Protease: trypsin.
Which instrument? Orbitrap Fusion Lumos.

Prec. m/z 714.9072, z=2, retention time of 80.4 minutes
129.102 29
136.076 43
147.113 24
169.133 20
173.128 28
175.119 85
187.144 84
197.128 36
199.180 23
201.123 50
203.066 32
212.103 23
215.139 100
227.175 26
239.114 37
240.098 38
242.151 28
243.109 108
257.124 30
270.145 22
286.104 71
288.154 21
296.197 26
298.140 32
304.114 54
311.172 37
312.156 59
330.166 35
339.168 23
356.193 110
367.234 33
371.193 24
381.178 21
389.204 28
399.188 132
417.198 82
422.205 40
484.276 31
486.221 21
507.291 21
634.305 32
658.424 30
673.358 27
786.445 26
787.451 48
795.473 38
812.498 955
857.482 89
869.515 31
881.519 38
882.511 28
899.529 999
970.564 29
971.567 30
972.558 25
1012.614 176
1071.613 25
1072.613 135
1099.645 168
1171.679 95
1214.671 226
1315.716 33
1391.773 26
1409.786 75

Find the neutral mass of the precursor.
It comes to 1427.800 Da, via (m/z − 1.00728) × 2.

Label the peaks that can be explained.
* 175.119 = y1 +R
* 658.424 = y6
* 812.498 = y8 +PG
* 899.529 = y9 +S
* 1012.614 = y10 +I
* 1099.645 = y11 +S
* 1214.671 = y12 +D
* 1315.716 = y13 +T
* 215.139 = b2 +LT
* 330.166 = b3 +D
* 417.198 = b4 +S
* 795.473 = y8-NH3
* 881.519 = y9-H2O
* 882.511 = y9-NH3
* 197.128 = b2-H2O
* 312.156 = b3-H2O
* 399.188 = b4-H2O
* 187.144 = a2
* 389.204 = a4
* 173.128 = internal SI-CO
* 199.180 = internal LL-CO
* 201.123 = internal SI
* 203.066 = internal DS
* 212.103 = internal PGG
* 227.175 = internal LL
* 270.145 = internal SIS-H2O
* 286.104 = internal TDS-H2O
* 288.154 = internal SIS
* 304.114 = internal TDS
* 311.172 = internal PGGV

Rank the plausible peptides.
1. LTDSISPGGVTLLR (near certain)

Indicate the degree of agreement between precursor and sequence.
That is an error of +1.0 ppm, since the calculated m/z is 714.9065.

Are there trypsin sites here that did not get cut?
Count: 0.

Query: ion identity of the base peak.
That peak, m/z 899.529, is y9: the last 9 residues (SPGGVTLLR), charge 1+.